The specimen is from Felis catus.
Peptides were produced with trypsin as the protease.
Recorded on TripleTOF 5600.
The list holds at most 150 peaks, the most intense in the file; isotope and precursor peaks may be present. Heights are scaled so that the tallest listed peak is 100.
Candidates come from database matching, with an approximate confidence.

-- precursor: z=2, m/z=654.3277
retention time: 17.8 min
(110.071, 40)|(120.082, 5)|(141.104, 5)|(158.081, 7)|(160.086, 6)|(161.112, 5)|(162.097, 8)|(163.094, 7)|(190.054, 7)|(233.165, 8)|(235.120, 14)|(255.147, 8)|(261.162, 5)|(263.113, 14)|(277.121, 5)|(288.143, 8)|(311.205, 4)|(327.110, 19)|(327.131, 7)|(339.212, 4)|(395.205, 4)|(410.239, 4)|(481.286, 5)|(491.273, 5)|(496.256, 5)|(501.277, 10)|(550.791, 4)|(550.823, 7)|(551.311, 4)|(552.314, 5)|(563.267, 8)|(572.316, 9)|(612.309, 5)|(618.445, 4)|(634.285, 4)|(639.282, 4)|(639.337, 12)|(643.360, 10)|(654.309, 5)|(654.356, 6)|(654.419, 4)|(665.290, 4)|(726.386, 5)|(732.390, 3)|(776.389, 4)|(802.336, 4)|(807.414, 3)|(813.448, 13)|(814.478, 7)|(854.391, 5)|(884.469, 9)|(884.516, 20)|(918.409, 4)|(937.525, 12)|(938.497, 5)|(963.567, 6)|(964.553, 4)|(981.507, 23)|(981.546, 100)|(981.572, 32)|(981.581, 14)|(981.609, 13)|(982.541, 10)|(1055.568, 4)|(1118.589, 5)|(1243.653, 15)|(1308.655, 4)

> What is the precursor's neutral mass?
Take the m/z, subtract 1.00728, multiply what remains by 2, and you get 1306.641 Da.

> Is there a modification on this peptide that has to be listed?
Yes. Present: acetylation on the N-terminus and oxidation on M1.

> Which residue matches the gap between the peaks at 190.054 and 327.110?
A gap of 137.056 fits histidine (H), residue mass 137.059.

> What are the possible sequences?
(ac)-M(ox)HPAGLAAAGTPR
How sure: 99%

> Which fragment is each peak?
- 110.07: Imm-H
- 190.05: b1
- 255.15: y2-17
- 263.11: b2-64
- 327.11: b2
- 410.24: internal PAGLA
- 491.27: y11^2
- 501.28: y5
- 550.79: y12-18^2
- 572.32: y6
- 643.36: y7
- 813.45: y9
- 981.55: y11
- 1118.59: y12

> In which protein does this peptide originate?
Protein YIF1 (YIF1B, A0ABI7X248), residues 1 to 13.